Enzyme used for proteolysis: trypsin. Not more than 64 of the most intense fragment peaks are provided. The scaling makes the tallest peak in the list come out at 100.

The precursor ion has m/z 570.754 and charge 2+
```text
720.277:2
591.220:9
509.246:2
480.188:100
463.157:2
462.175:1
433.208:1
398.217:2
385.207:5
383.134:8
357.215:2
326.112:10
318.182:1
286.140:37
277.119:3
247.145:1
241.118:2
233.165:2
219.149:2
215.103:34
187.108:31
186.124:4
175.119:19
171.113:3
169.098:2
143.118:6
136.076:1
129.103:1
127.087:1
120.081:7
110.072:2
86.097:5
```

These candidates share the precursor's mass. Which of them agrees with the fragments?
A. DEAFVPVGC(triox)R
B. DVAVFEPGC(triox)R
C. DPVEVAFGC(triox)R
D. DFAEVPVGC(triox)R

Choose B, DVAVFEPGC(triox)R.

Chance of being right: 0.90
Assigned peaks: 480.188 is y4+ | 286.140 is b3+ | 215.103 is b2+ | 187.108 is a2+ | 175.119 is y1+ | 326.112 is y2+ | 591.220 is y5-H2O+ | 383.134 is y3+ | 120.081 is imm(F) | 143.118 is internal VA-CO | 385.207 is b4+ | 171.113 is internal VA | 277.119 is internal FE | 357.215 is a4+ | 463.157 is y4-NH3+ | 219.149 is internal VF-CO | 247.145 is internal VF | 318.182 is internal AVF | 462.175 is y4-H2O+